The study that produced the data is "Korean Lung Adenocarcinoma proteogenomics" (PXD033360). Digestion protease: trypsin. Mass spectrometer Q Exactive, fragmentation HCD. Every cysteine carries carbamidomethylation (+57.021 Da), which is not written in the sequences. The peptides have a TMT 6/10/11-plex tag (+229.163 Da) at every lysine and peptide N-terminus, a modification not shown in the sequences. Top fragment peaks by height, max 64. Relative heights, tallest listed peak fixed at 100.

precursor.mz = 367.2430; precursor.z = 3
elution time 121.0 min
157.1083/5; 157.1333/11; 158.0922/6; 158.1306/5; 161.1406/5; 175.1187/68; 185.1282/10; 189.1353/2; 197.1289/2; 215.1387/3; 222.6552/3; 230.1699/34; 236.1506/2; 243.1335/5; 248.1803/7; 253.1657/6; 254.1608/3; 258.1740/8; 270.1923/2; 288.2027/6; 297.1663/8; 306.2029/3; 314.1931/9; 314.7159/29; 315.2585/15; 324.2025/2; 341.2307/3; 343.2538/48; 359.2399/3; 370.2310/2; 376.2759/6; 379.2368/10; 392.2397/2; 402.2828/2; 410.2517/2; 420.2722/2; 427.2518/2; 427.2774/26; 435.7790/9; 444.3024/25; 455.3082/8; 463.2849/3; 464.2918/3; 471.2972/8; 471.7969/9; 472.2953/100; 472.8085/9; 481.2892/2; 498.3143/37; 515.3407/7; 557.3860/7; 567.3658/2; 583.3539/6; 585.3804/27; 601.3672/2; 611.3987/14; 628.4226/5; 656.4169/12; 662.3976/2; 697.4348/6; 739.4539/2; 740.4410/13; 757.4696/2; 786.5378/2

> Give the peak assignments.
| m/z | ion |
|---|---|
| 157.1083 | y1-H2O |
| 157.1333 | int LA-CO |
| 158.0922 | y1-NH3 |
| 175.1187 | y1 |
| 185.1282 | int LA |
| 215.1387 | int EL-CO |
| 222.6552 | y3²⁺ |
| 230.1699 | tag ion |
| 243.1335 | int EL |
| 258.1740 | y4²⁺ |
| 270.1923 | int LR |
| 306.2029 | y5-NH3²⁺ |
| 314.1931 | y2-NH3 |
| 314.7159 | y5²⁺ |
| 315.2585 | a1 |
| 341.2307 | int ALR |
| 343.2538 | b1 |
| 370.2310 | y6-H2O²⁺ |
| 379.2368 | y6²⁺ |
| 427.2518 | int ELAL |
| 427.2774 | y3-NH3 |
| 444.3024 | y3 |
| 472.2953 | b2 |
| 498.3143 | y4-NH3 |
| 515.3407 | y4 |
| 557.3860 | a3 |
| 567.3658 | b3-H2O |
| 585.3804 | b3 |
| 611.3987 | y5-NH3 |
| 628.4226 | y5 |
| 656.4169 | b4 |
| 739.4539 | y6-H2O |
| 740.4410 | y6-NH3 |
| 757.4696 | y6 |

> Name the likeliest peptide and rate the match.
LELALRR - 0.99

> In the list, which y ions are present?
y1, y3, y4, y5 and y6.

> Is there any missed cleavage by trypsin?
Yes; the enzyme missed 1, after R6.

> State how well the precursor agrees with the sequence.
Compared with the calculated m/z (367.2431), the error amounts to -0.4 ppm.